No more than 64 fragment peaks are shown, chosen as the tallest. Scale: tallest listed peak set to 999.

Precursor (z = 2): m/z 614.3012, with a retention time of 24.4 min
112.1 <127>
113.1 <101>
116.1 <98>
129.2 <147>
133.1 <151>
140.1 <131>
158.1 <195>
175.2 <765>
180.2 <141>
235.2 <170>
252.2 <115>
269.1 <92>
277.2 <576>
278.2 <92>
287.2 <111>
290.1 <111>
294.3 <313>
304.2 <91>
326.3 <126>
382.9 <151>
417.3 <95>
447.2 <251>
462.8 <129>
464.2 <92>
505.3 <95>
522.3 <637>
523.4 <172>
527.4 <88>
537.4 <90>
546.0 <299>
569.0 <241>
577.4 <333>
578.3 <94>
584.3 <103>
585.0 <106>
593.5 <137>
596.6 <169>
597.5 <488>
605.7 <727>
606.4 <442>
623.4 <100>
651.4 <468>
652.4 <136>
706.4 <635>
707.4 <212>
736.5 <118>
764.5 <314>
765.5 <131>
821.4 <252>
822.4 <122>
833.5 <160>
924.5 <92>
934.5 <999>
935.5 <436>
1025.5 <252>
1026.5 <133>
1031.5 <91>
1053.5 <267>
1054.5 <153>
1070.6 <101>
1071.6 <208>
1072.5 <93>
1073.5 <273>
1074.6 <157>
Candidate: HRLDEIC[+57.0215]ER
Probability: 0.99
Competing matches: none
Modifications: carbamidomethylation on C7; Formula: C49H82N18O17S; Calculated mass: 1226.5826 Da; Error: +4.3 ppm; Matched intensity: 68%; Cleavages seen: 8 of 8; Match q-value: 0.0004; From protein: Uncharacterized protein (30M24.380, Q586P5); Precursor neutral mass: 1226.588 Da; Residues the ladder does not order: none
Interpreted peaks: 175.2: y1; 304.2: y2; 464.2: y3; 577.4: y4; 706.4: y5; 821.4: y6; 934.5: y7; 546.0: y8^2; 294.3: b2; 522.3: b4; 651.4: b5; 764.5: b6; 924.5: b7; 1053.5: b8; 158.1: y1-17; 287.2: y2-17; 447.2: y3-17; 1073.5: y8-17; 277.2: b2-17; 505.3: b4-17; 623.4: a5; 736.5: a6; 1025.5: a8; 605.7: prec-18^2; 523.4: b4 iso1; 578.3: y4 iso1; 652.4: b5 iso1; 707.4: y5 iso1; 765.5: b6 iso1; 822.4: y6 iso1; 935.5: y7 iso1; 1054.5: b8 iso1; 1074.6: y8-17 iso1

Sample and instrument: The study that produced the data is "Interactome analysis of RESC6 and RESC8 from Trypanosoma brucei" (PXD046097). Species of origin: Trypanosoma brucei. Sample conditions: strain: procyclic form 29-13; material: mitochondrial extract; extract: streptavidin pulldown of biotinylated proteins; genotype: RESC8-TurboID, RESC14 RNAi. Peptides were generated by digestion with trypsin. MS instrument: Orbitrap Fusion Lumos | fragmentation: HCD. Fragments were measured at unit resolution, so match them within 0.5 m/z.